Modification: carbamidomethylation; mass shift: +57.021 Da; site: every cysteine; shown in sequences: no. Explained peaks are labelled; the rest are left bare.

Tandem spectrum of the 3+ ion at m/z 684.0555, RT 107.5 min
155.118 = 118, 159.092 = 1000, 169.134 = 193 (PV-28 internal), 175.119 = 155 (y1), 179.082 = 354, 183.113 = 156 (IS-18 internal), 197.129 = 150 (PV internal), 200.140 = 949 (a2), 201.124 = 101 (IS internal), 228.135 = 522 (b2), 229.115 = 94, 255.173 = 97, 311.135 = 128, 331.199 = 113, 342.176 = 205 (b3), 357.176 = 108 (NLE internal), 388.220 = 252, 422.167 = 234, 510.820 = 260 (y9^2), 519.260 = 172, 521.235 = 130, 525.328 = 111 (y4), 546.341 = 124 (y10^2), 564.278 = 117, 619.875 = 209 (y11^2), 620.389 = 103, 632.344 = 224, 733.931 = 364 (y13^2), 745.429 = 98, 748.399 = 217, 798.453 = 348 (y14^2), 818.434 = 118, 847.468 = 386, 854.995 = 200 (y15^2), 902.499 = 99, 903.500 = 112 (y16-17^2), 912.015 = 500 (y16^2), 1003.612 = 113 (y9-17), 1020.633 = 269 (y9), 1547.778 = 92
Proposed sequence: NINLEVEFAPVISVPRPR
Confidence: very high, 99%
PTMs: none; Formula: C93H152N26O26; Theoretical neutral mass: 2049.1371 Da; Matched intensity: 55%; Precursor neutral mass: 2049.145 Da; Order taken from the database: N1-I2, V6-E7, P10-V14, P15-P17

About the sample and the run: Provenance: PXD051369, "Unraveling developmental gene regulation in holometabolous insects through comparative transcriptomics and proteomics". The analysed material came from Bombyx mori. Conditions of this sample: material: whole animal; time: egg, freshly laid (white); stage: egg. enzyme=trypsin. Instrument: Orbitrap Exploris 480, HCD.